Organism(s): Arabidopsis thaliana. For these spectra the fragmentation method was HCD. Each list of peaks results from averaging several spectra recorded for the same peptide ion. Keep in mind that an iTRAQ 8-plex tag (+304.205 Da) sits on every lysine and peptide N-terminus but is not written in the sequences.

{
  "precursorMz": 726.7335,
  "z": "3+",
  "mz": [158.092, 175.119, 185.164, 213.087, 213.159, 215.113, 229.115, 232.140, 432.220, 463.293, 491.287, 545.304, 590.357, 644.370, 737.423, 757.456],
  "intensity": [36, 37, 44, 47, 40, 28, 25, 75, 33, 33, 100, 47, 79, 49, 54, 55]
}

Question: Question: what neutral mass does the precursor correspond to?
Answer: A neutral mass of 2177.179 Da follows from (m/z − 1.00728) × 3.

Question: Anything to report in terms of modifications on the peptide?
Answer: No modifications to list.

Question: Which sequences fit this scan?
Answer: WVFPDTNSGIIVLAEGR [secure, 99%]

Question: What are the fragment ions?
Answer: 175.119 (y1 +R); 232.140 (y2 +G); 432.220 (y4 +AE); 545.304 (y5 +L); 644.370 (y6 +V); 757.456 (y7 +I); 491.287 (b1 +W); 590.357 (b2 +V); 737.423 (b3 +F); 158.092 (y1-NH3); 215.113 (y2-NH3); 463.293 (a1); 185.164 (internal IV-CO); 213.087 (internal PD); 213.159 (internal IV)

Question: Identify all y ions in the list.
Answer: y1, y2, y4, y5, y6 and y7.

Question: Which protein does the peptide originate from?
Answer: Adenosylhomocysteinase 2 (SAHH2, Q9LK36), residues 378 to 394.

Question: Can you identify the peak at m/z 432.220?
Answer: m/z 432.220 corresponds to y4, i.e. the last 4 residues (AEGR), charge 1+.

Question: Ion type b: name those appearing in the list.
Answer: b1, b2 and b3.